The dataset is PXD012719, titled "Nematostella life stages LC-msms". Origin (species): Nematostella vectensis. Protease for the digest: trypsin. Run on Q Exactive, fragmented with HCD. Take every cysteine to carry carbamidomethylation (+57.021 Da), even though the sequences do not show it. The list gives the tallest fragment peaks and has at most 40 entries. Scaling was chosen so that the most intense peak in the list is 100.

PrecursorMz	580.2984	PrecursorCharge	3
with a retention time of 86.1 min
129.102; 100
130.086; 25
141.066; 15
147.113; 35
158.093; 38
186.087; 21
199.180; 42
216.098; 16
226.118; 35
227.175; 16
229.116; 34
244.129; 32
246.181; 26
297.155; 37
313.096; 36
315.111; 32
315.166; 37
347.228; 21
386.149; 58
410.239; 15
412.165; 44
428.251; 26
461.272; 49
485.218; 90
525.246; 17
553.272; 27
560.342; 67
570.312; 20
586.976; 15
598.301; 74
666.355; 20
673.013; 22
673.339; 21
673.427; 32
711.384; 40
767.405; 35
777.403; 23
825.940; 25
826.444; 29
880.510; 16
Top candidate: NAGEMIDKLTLTYNR
Certainty: fairly high
Other candidates: nothing close
Chemical formula: C74H123N21O25S | Intensity explained: 12% | Cleavages seen: 4 of 14 | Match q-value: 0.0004 | Protein: ATP synthase subunit gamma (NEMVEDRAFT_v1g239595, A7RNI6) | Location: 261-275 | Neutral mass: 1737.873 Da | Order not fixed by the main ion series: N1-A2, G3-L9, T12-R15
Fragment ions: [(158.093, "a(2)"), (186.087, "b(2)"), (553.272, "y(4)"), (666.355, "y(5)"), (767.405, "y(6)"), (777.403, "y(13)^2+")]